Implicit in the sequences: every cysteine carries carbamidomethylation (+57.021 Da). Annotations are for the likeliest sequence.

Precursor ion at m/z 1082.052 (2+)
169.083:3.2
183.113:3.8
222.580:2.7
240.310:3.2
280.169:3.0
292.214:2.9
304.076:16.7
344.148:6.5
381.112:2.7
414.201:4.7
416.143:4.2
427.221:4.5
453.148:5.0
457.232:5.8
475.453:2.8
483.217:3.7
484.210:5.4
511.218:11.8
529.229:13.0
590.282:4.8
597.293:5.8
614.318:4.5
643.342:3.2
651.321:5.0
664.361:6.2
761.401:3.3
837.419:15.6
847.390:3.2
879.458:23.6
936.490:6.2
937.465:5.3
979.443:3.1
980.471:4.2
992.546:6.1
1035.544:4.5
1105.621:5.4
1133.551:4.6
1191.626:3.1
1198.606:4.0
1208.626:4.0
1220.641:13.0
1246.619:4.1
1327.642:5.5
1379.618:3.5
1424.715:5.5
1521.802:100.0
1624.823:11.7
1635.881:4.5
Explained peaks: {"664.361": "y(5)", "879.458": "y(7)", "992.546": "y(8)", "1105.621": "y(9)", "1220.641": "y(10)", "1424.715": "y(12)", "1521.802": "y(13)", "761.401": "y(13)²⁺", "414.201": "b(4)", "529.229": "b(5)", "511.218": "b(5)-H2O", "344.148": "int DDL", "416.143": "int GQDD", "643.342": "int PGFDLI"}
ID: IGQDDLPGFDLISQFQIEK (confidence 99%)
Mods: none
Chemical formula: C98H151N23O32
Share of listed intensity explained: 54%
Organism: Mus musculus

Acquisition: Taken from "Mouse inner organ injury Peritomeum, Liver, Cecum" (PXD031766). Sampled organism(s): Mus musculus. Conditions of this sample: strain: C57BL/6J; genotype: wild type; material: peritoneum; site: original labeled patch; treatment: surface matrix labeling with NHS-biotin and distant injury; time: 24 hours post injury; extract: streptavidin pulldown of biotin-labeled matrix. Proteins were digested with trypsin. Instrument: Q Exactive HF, HCD.